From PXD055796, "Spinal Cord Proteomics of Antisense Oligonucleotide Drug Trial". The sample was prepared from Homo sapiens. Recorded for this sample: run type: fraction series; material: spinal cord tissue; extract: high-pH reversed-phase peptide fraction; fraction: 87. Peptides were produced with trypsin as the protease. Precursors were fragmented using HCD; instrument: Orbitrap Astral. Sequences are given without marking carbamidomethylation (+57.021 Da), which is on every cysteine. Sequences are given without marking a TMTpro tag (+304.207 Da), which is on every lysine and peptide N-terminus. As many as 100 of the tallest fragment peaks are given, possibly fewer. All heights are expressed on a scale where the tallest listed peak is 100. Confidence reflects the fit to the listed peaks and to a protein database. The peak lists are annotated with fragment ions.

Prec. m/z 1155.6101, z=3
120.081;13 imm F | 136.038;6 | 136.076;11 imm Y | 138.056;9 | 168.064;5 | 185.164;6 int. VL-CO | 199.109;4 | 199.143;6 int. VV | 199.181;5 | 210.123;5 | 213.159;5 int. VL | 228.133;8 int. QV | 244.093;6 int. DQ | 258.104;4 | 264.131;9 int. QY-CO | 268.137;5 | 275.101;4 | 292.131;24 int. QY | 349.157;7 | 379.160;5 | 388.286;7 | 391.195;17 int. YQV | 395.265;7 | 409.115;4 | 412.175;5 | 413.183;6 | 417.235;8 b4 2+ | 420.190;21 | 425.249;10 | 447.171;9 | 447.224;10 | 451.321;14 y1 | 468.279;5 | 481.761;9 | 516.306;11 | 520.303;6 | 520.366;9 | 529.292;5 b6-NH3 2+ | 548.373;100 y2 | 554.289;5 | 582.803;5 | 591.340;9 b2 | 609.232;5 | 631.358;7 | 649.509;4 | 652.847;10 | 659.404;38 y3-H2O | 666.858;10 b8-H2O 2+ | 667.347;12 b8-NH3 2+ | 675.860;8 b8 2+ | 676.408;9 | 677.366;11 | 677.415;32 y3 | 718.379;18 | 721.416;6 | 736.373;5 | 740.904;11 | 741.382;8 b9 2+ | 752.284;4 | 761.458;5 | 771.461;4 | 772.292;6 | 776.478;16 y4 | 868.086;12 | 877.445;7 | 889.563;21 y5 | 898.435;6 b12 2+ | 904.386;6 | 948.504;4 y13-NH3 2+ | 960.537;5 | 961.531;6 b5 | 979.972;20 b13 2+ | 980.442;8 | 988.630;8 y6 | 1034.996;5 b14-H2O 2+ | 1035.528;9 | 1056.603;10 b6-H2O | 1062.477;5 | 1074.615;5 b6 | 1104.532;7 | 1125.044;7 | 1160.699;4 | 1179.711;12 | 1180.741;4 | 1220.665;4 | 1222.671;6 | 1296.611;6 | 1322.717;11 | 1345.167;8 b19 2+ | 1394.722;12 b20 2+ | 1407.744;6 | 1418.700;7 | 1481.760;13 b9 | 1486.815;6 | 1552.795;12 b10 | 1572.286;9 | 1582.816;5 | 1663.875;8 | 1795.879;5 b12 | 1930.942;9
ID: ER[+0.9840]LEQLFEMADQYQYQVVLVEPK
Conf.: 55%
Lower-ranked matches: another sequence or form [45%]
Neutral mass: 3463.808 Da